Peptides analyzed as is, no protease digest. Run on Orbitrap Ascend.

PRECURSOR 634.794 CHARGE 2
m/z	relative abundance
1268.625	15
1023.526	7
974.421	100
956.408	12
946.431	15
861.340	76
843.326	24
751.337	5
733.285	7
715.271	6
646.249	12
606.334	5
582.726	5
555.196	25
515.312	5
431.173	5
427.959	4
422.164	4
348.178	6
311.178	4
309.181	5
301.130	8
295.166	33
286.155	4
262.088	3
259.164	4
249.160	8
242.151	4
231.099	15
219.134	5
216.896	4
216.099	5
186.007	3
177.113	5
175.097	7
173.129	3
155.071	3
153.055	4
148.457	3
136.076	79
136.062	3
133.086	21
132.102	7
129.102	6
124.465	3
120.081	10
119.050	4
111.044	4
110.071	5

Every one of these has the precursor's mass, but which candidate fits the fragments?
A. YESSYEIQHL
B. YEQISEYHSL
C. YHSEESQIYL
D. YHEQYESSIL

C (YHSEESQIYL).

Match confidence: very high, 99%
Fragment ions: imm(H) (110.071) | y1 (132.102) | imm(Y) (136.076) | int SQ (216.099) | int QI (242.151) | y2 (295.166) | b2 (301.130) | b7-18^2 (422.164) | b7^2 (431.173) | b5 (646.249) | b6-18 (715.271) | b6 (733.285) | b7-18 (843.326) | b7 (861.340) | a8 (946.431) | b8-18 (956.408) | b8 (974.421)